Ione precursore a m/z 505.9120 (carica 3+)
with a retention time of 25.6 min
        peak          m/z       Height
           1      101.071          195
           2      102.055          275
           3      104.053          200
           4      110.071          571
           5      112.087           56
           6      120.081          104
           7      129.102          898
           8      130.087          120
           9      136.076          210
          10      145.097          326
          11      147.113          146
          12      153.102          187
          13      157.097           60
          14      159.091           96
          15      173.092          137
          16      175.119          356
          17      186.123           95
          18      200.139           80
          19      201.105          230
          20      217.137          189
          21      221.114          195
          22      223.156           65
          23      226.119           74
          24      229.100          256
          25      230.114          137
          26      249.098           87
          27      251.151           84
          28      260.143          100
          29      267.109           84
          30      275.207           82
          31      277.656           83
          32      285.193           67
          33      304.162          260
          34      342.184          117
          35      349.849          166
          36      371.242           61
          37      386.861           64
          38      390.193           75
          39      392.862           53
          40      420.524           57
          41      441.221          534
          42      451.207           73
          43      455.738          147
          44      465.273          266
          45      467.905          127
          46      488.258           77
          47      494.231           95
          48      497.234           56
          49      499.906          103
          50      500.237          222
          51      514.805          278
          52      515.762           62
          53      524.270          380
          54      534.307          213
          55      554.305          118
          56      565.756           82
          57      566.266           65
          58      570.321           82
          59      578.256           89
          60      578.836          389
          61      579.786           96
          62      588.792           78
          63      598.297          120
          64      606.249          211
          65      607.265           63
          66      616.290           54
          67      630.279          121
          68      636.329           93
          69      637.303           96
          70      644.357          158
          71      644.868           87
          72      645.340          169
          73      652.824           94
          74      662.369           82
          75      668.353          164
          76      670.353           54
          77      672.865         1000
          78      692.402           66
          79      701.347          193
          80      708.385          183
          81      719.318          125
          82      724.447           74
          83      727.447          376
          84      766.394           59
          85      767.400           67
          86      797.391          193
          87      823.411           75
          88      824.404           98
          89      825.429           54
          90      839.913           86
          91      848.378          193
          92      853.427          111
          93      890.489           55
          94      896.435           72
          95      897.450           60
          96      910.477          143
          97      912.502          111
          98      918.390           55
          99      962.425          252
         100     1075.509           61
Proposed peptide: [-17.0265]-QDLEHLENLHER
Assignment confidence: 99%
Calculated mass: 1514.7114 Da
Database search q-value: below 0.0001
Protein match: Non-specific serine/threonine protein kinase (Amuc_1769, B2UMN1)
Location: 271-282
Species: Akkermansia muciniphila
Precursor neutral mass: 1514.714 Da
Order not shown by the fragments: Q1-D2
Peak labels:
mz,ion
101.071,immonium Q
102.055,immonium E
110.071,immonium H
112.087,immonium R-NH3
175.119,y1+
221.114,y3++
277.656,y4++
304.162,y2+
390.193,y6-H2O++
392.862,y9+++
441.221,y3+
455.738,y7++
499.906,prec-H2O+++
500.237,prec-NH3+++
515.762,y8-NH3++
524.270,y8++
554.305,y4+
578.256,a5+
579.786,y9-H2O++
588.792,y9++
606.249,b5+
636.329,y10-H2O++
645.340,y10++
668.353,y5+
797.391,y6+
848.378,b7+
910.477,y7+
962.425,b8+
1075.509,b9+

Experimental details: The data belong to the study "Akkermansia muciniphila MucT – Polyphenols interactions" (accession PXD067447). Sample source (organism): Akkermansia muciniphila ATCC BAA-835. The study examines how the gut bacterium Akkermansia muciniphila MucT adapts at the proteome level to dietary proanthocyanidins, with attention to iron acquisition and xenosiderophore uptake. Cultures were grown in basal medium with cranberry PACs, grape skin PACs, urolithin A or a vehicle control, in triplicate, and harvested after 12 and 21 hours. Sample details: strain: MucT (ATCC BAA-835); material: cells; medium: basal medium; treatment: vehicle control; time: 12 h. Protease used: trypsin. Spectra were acquired by HCD fragmentation; the instrument was Orbitrap Exploris 480.